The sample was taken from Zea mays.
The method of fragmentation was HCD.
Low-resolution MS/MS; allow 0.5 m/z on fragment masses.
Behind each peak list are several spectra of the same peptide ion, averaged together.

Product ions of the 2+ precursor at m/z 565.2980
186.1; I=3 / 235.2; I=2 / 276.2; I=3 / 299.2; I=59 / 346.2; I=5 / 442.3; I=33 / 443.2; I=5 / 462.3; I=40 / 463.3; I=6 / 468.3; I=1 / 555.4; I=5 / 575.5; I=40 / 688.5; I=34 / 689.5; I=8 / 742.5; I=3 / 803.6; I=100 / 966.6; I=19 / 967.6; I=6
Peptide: YYDLIVSTR
Match confidence: almost certain, 99%
Lower-ranked matches: n/a
Molecular formula: C52H80N12O16; Theoretical neutral mass: 1128.5815 Da; Share of listed intensity explained: 98%; Bonds covered: 6 of 8; Order taken from the database: V6-S7, T8-R9
Fragment annotation:
  276.2 y2
  462.3 y4
  575.5 y5
  688.5 y6
  803.6 y7
  966.6 y8
  442.3 b3
  555.4 b4
  346.2 y3-NH3
  299.2 a2
  443.2 b3 M+1
  463.3 y4 M+1
  689.5 y6 M+1
  967.6 y8 M+1